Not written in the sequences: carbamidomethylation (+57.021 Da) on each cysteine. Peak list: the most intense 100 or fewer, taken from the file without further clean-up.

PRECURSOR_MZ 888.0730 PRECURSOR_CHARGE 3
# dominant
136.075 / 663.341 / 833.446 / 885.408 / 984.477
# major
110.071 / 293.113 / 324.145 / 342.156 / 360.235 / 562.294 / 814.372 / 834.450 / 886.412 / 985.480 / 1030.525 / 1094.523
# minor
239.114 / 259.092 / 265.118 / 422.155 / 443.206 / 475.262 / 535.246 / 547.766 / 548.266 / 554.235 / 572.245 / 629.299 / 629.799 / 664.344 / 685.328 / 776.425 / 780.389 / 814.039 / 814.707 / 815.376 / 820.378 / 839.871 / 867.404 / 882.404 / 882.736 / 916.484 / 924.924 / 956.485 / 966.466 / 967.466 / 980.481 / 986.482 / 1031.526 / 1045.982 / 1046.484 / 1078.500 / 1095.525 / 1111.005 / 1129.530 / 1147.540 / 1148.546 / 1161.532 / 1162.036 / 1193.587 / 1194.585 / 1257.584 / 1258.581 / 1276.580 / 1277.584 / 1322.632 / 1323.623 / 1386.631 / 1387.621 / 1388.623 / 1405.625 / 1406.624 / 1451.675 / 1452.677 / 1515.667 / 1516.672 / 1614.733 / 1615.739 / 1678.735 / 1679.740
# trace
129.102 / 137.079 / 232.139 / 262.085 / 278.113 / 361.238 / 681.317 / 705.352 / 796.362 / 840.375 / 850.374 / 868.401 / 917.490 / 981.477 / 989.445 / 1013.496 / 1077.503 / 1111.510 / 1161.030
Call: GFHTELEAVYEEYNM(ox)GLTSDGRK (prob. 99%)
Formula: C115H172N30O41S
Monoisotopic mass: 2661.2017 Da
Precursor error: -1.7 ppm
Matched intensity: 93%
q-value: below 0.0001
Measured neutral mass: 2661.197 Da
Marked peaks: 110.071 (imm(H)); 129.102 (y1-H2O); 136.075 (imm(Y)); 137.079 (imm(Y) 13C); 239.114 (int HT); 259.092 (int EE); 262.085 (int NM(ox)); 265.118 (int YE-CO); 278.113 (int YN); 293.113 (int YE); 324.145 (b3-H2O); 342.156 (b3); 360.235 (y3); 361.238 (y3 13C); 422.155 (int YEE); 443.206 (b4); 475.262 (y4); 547.766 (y10²⁺); 548.266 (y10²⁺ 13C); 554.235 (b5-H2O); 562.294 (y5); 572.245 (b5); 629.299 (y11²⁺); 629.799 (y11²⁺ 13C); 663.341 (y6); 664.344 (y6 13C); 685.328 (b6); 776.425 (y7); 796.362 (b7-H2O); 814.372 (b7); 815.376 (b7 13C); 833.446 (y8); 834.450 (y8 13C); 839.871 (y14²⁺); 840.375 (y14²⁺ 13C); 867.404 (b8-H2O); 868.401 (b8-H2O 13C); 882.404 (parent-NH3³⁺); 882.736 (parent-NH3³⁺ 13C); 885.408 (b8); 886.412 (b8 13C); 916.484 (y9-CH4SO); 917.490 (y9-CH4SO 13C); 924.924 (y16²⁺); 956.485 (a9); 966.466 (b9-H2O); 967.466 (b9-H2O 13C); 980.481 (y9); 981.477 (y9 13C); 984.477 (b9); 985.480 (b9 13C); 986.482 (b9 13C2); 989.445 (y17²⁺); 1030.525 (y10-CH4SO); 1031.526 (y10-CH4SO 13C); 1045.982 (y18²⁺); 1046.484 (y18²⁺ 13C); 1077.503 (y10-NH3); 1078.500 (y10-NH3 13C); 1094.523 (y10); 1095.525 (y10 13C); 1129.530 (b10-H2O); 1147.540 (b10); 1148.546 (b10 13C); 1161.030 (y20²⁺); 1161.532 (y20²⁺ 13C); 1162.036 (y20²⁺ 13C2); 1193.587 (y11-CH4SO); 1194.585 (y11-CH4SO 13C); 1257.584 (y11); 1258.581 (y11 13C); 1276.580 (b11); 1277.584 (b11 13C); 1322.632 (y12-CH4SO); 1323.623 (y12-CH4SO 13C); 1386.631 (y12); 1405.625 (b12); 1406.624 (b12 13C); 1451.675 (y13-CH4SO); 1452.677 (y13-CH4SO 13C); 1515.667 (y13); 1516.672 (y13 13C); 1614.733 (y14-CH4SO); 1615.739 (y14-CH4SO 13C); 1678.735 (y14); 1679.740 (y14 13C)

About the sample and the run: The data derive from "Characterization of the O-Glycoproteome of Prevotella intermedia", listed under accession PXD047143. Sampled organism(s): Prevotella intermedia ATCC 25611 = DSM 20706. Sample conditions: strain: ATCC 25611. Peptides were generated by digestion with trypsin. Spectrometer: Orbitrap Fusion Lumos.